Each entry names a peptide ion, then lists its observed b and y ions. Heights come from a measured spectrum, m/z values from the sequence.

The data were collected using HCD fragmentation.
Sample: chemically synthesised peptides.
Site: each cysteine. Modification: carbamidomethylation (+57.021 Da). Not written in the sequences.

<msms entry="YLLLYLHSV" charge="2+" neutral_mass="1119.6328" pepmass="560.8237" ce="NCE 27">
<moz>118.086 277.155 342.177 390.239 455.261 618.325 731.409 844.493 957.577</moz>
<relInt>18.9 76.3 29.0 27.5 12.4 37.2 59.2 100.0 12.0</relInt>
<annotation>"y1" "b2" "y3" "b3" "y4" "y5" "y6" "y7" "y8"</annotation>
</msms>

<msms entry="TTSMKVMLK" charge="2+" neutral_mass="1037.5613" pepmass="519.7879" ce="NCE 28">
<moz>147.113 203.103 260.197 290.135 375.224 391.237 418.740 421.175 469.264 490.306 618.401 648.339 749.441 779.379 836.473 892.463 937.521</moz>
<relInt>38.4 34.0 13.4 3.3 1.7 8.7 43.6 1.9 38.5 8.0 13.4 7.8 17.9 12.1 100.0 14.9 8.4</relInt>
<annotation>"y1" "b2" "y2" "b3" "y6++" "y3" "y7++" "b4" "y8++" "y4" "y5" "b6" "y6" "b7" "y7" "b8" "y8"</annotation>
</msms>

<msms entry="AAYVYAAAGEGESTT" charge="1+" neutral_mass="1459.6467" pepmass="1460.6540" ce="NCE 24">
<moz>568.277 639.314 680.273 710.351 751.310 781.388 822.348 838.409 893.385 967.452 1024.473 1056.448 1153.516 1155.516 1240.548 1341.596</moz>
<relInt>11.5 38.1 22.1 71.6 60.1 100.0 35.7 32.3 24.2 73.5 16.4 26.9 64.4 7.4 28.7 14.9</relInt>
<annotation>"b5" "b6" "y7" "b7" "y8" "b8" "y9" "b9" "y10" "b10" "b11" "y11" "b12" "y12" "b13" "b14"</annotation>
</msms>

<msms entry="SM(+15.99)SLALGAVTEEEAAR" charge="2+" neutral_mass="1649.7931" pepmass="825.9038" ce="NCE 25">
<moz>175.119 235.075 246.156 317.193 322.107 435.191 446.236 506.228 573.293 575.278 608.812 619.312 676.333 704.321 708.870 747.371 805.369 846.439 904.437 947.487 975.474 1032.496 1145.580 1216.617 1329.701 1405.651 1416.733 1476.689</moz>
<relInt>2.4 11.7 1.6 4.0 11.9 7.8 2.3 17.8 2.3 5.3 0.7 13.1 3.7 7.3 1.8 7.6 28.2 5.5 25.7 0.8 17.9 100.0 46.1 41.9 5.2 0.6 16.4 0.7</relInt>
<annotation>"y1" "b2" "y2" "y3" "b3" "b4" "y4" "b5" "y11++" "y5" "y12++" "b6" "b7" "y6" "y14++" "b8" "y7" "b9" "y8" "b10" "y9" "y10" "y11" "y12" "y13" "b14" "y14" "b15"</annotation>
</msms>

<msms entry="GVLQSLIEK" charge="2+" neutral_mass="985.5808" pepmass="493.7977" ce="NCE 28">
<moz>147.113 157.097 270.181 276.155 359.211 389.239 398.240 415.753 465.287 502.324 589.356 598.356 711.440 717.414 830.498</moz>
<relInt>8.4 36.3 14.9 10.4 3.9 10.3 3.6 70.8 1.7 6.2 72.6 1.5 0.7 75.3 100.0</relInt>
<annotation>"y1" "b2" "b3" "y2" "y6++" "y3" "b4" "y7++" "y8++" "y4" "y5" "b6" "b7" "y6" "y7"</annotation>
</msms>

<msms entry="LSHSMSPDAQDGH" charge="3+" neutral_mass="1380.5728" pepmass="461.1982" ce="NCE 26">
<moz>156.077 201.123 228.596 264.114 278.631 322.147 328.125 338.182 370.154 413.670 425.214 428.187 456.184 463.705 527.221 527.735 556.255 591.236 634.752 642.248 643.287 739.301 826.333 855.367 926.404 1044.405</moz>
<relInt>28.3 2.2 5.2 9.3 0.6 7.0 47.9 10.7 100.0 7.3 12.5 19.7 23.9 8.4 69.8 1.0 14.7 1.2 2.6 58.1 82.4 28.0 2.4 20.8 4.4 1.0</relInt>
<annotation>"y1" "b2" "y4++" "y5++" "b5++" "b6++" "y3" "b3" "y7++" "y8++" "b4" "b8++" "y4" "b9++" "y5" "b10++" "b5" "y11++" "y12++" "y6" "b6" "y7" "y8" "b8" "b9" "y10"</annotation>
</msms>

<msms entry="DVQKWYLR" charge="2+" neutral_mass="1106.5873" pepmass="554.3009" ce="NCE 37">
<moz>175.119 215.103 288.203 319.176 343.161 383.224 447.253 451.266 471.256 496.787 637.346 657.336 765.441 820.399 893.499 933.483 992.568</moz>
<relInt>44.7 31.0 18.3 0.6 7.0 7.4 2.6 47.6 1.3 3.2 100.0 2.6 59.2 0.5 35.7 0.2 0.3</relInt>
<annotation>"y1" "b2" "y2" "y4++" "b3" "y5++" "y6++" "y3" "b4" "y7++" "y4" "b5" "y5" "b6" "y6" "b7" "y7"</annotation>
</msms>

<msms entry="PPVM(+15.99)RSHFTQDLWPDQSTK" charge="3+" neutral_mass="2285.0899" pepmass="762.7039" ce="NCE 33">
<moz>147.113 248.160 335.193 463.251 656.809 675.331 713.351 806.390 861.410 912.430 923.448 974.494 1069.525 1089.521 1095.026 1318.627</moz>
<relInt>45.3 16.2 14.3 16.5 68.7 100.0 40.0 19.0 33.0 14.1 10.4 14.6 9.6 12.7 10.2 10.7</relInt>
<annotation>"y1" "y2" "y3" "y4" "b11++" "y6" "b12++" "b13++" "y7" "b15++" "y15++" "y8" "b9" "y9" "y18++" "y11"</annotation>
</msms>

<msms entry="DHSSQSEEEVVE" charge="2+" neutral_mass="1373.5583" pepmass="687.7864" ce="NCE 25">
<moz>148.060 247.129 253.093 340.125 346.197 386.149 427.157 450.670 475.240 515.191 555.216 564.726 604.282 614.260 642.248 771.290 900.333 1029.376 1128.444 1227.512</moz>
<relInt>35.2 100.0 2.4 0.7 5.6 1.6 1.0 11.8 2.0 78.1 6.8 68.1 1.2 14.5 3.5 10.9 12.3 76.6 97.8 12.3</relInt>
<annotation>"y1" "y2" "b2" "b3" "y3" "b7++" "b4" "b8++" "y4" "b9++" "b5" "b10++" "y5" "b11++" "b6" "b7" "b8" "b9" "b10" "b11"</annotation>
</msms>

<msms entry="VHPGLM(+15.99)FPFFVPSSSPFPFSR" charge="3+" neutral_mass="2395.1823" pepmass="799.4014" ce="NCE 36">
<moz>175.119 237.135 326.168 399.702 506.272 653.341 750.393 798.397 837.425 924.457 1011.489 1042.518 1108.542 1189.586</moz>
<relInt>72.8 7.9 10.8 11.5 25.2 9.2 43.8 30.5 10.8 8.7 24.8 21.6 100.0 12.7</relInt>
<annotation>"y1" "b2" "b6++" "b7++" "y4" "y5" "y6" "b7" "y7" "y8" "y9" "b9" "y10" "b10"</annotation>
</msms>

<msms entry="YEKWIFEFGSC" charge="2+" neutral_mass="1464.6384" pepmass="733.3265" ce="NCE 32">
<moz>179.048 266.081 293.113 323.102 421.208 470.170 498.745 599.213 607.287 720.372 746.281 859.365 867.440 996.483 1143.551 1173.540 1200.572 1287.604 1302.582</moz>
<relInt>100.0 49.1 7.6 21.6 7.7 21.3 0.4 2.3 20.9 13.1 4.4 0.8 6.1 6.2 2.3 3.9 1.7 1.2 0.3</relInt>
<annotation>"y1" "y2" "b2" "y3" "b3" "y4" "b7++" "y5" "b4" "b5" "y6" "y7" "b6" "b7" "b8" "y9" "b9" "b10" "y10"</annotation>
</msms>

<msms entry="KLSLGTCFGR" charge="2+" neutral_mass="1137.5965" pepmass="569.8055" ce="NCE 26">
<moz>175.119 232.140 242.186 329.218 379.209 442.302 499.324 505.758 539.240 600.372 640.287 697.309 810.393 897.425 907.471 1010.509</moz>
<relInt>7.5 1.5 18.4 5.6 1.1 9.3 1.5 1.5 4.4 1.2 6.5 40.0 13.9 100.0 1.4 42.9</relInt>
<annotation>"y1" "y2" "b2" "b3" "y3" "b4" "b5" "y9++" "y4" "b6" "y5" "y6" "y7" "y8" "b8" "y9"</annotation>
</msms>

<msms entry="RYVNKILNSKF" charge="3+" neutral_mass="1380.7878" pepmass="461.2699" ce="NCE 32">
<moz>166.086 267.145 294.181 320.172 331.193 381.213 387.735 419.240 444.277 495.256 501.298 533.283 544.814 608.340 608.862 661.378 721.424 774.462 887.546 1001.589 1088.621</moz>
<relInt>48.4 3.5 20.8 20.4 2.3 21.4 34.2 50.7 5.8 23.4 2.8 56.7 4.7 48.7 9.7 100.0 11.3 12.2 5.5 3.2 1.5</relInt>
<annotation>"y1" "b4++" "y2" "b2" "b5++" "y3" "b6++" "b3" "b7++" "y4" "b8++" "b4" "b9++" "y5" "b10++" "b5" "y6" "b6" "b7" "b8" "b9"</annotation>
</msms>

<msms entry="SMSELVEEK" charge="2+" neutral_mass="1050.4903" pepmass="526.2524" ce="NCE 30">
<moz>147.113 219.080 276.155 306.112 405.198 417.216 435.154 482.736 504.266 617.350 746.393 833.425 964.466</moz>
<relInt>7.5 22.6 9.3 3.1 12.3 0.6 1.5 1.4 14.9 18.8 10.6 100.0 1.5</relInt>
<annotation>"y1" "b2" "y2" "b3" "y3" "y7++" "b4" "y8++" "y4" "y5" "y6" "y7" "y8"</annotation>
</msms>